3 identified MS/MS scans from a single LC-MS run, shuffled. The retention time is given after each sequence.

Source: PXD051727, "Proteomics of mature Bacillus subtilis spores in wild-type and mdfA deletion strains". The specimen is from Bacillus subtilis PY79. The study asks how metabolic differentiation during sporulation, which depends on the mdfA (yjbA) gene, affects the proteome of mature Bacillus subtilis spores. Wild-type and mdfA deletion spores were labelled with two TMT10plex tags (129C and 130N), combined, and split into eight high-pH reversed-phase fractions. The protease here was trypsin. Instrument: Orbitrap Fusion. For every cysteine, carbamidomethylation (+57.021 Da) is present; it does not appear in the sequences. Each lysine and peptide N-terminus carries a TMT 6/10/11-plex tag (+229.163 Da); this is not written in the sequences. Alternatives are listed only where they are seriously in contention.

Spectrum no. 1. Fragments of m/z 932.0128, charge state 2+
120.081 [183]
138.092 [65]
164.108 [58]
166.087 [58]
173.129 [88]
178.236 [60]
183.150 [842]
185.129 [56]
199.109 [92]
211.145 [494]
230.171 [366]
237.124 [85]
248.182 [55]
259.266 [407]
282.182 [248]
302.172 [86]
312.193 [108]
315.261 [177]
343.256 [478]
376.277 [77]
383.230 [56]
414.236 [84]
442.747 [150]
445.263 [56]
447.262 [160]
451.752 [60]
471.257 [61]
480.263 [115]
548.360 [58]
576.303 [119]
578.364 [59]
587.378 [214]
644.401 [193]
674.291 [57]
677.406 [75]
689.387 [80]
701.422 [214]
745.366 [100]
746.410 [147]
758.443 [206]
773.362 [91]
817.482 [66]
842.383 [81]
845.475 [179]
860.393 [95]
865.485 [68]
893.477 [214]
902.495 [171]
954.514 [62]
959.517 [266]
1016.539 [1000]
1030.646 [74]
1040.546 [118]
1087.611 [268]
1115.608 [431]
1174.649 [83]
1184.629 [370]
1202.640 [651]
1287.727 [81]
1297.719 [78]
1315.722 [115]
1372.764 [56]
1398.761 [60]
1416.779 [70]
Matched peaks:
- 166.087: y1 +F
- 237.124: y2 +A
- 447.262: y4 +PI
- 343.256: b1 +L
- 587.378: b3 +PF
- 644.401: b4 +G
- 701.422: b5 +G
- 758.443: b6 +G
- 845.475: b7 +S
- 902.495: b8 +G
- 959.517: b9 +G
- 1016.539: b10 +G
- 1115.608: b11 +V
- 1202.640: b12 +S
- 1315.722: b13 +I
- 1416.779: b14 +T
- 1184.629: b12-H2O
- 1297.719: b13-H2O
- 1398.761: b14-H2O
- 315.261: a1
- 817.482: a7
- 1087.611: a11
- 1174.649: a12
- 1287.727: a13
- 183.150: internal PI-CO
- 185.129: internal IA
- 199.109: internal TP
- 211.145: internal PI
- 282.182: internal PIA
- 302.172: internal SIT
- 312.193: internal ITP
- 383.230: internal TPIA
- 120.081: Imm-F
- 230.171: intact tag
Peptide candidates:
1. LPFGGGSGGGVSITPIAF, very strong
tR = 109.4 min

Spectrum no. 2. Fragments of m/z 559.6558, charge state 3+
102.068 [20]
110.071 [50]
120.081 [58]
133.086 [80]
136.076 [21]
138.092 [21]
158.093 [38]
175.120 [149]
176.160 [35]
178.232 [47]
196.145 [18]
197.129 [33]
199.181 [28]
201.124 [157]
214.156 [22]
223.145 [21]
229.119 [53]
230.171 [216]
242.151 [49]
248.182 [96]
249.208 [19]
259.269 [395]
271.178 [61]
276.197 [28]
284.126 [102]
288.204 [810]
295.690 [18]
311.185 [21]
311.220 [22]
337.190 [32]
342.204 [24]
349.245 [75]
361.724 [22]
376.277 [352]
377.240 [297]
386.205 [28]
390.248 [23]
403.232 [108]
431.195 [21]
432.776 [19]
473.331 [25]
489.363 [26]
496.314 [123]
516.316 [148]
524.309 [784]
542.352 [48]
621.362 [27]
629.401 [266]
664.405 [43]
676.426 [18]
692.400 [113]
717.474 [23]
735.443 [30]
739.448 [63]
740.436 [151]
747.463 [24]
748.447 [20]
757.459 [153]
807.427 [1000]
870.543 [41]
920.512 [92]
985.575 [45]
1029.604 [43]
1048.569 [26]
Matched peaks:
- 175.120: y1 +R
- 288.204: y2 +L
- 403.232: y3 +D
- 516.316: y4 +I
- 629.401: y5 +L
- 757.459: y6 +Q
- 870.543: y7 +L
- 985.575: y8 +D
- 377.240: b1 +F
- 524.309: b2 +F
- 621.362: b3 +P
- 692.400: b4 +A
- 807.427: b5 +D
- 920.512: b6 +L
- 1048.569: b7 +Q
- 158.093: y1-NH3
- 271.178: y2-NH3
- 386.205: y3-NH3
- 739.448: y6-H2O
- 740.436: y6-NH3
- 349.245: a1
- 496.314: a2
- 664.405: a4
- 201.124: internal DL-CO
- 214.156: internal LQ-CO
- 229.119: internal DL
- 242.151: internal LQ
- 284.126: internal PAD
- 342.204: internal LID
- 431.195: internal FPAD
- 120.081: Imm-F
- 230.171: intact tag
Peptide candidates:
1. FFPADLQLIDLR, very strong
tR = 106.0 min

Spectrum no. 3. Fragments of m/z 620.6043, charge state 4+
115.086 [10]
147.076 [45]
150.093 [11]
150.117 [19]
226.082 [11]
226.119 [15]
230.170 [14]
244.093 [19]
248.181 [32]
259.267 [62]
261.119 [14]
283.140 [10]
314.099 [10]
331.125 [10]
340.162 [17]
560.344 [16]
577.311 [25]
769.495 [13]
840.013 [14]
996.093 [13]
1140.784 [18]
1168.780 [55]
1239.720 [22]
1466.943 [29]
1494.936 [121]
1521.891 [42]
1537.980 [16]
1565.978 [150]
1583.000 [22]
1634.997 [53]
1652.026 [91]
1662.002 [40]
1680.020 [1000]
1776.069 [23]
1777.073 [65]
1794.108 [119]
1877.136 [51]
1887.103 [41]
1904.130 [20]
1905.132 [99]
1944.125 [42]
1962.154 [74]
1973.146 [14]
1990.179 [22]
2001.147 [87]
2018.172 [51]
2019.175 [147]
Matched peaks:
- 147.076: y1 +Q
- 261.119: y2 +N
- 1168.780: b4
- 1494.936: b7 +PTQ
- 1565.978: b8 +A
- 1680.020: b9 +N
- 1777.073: b10 +P
- 1905.132: b11 +Q
- 1962.154: b12 +G
- 2019.175: b13 +G
- 244.093: y2-NH3
- 331.125: y3-NH3
- 1662.002: b9-H2O
- 2001.147: b13-H2O
- 1140.784: a4
- 1466.943: a7
- 1537.980: a8
- 1652.026: a9
- 1877.136: a11
- 226.119: internal PQ
- 283.140: internal ANP
- 340.162: internal NPQ
- 230.170: intact tag
Peptide candidates:
1. KHSKPTQANPQGGISNQ, very strong
tR = 25.2 min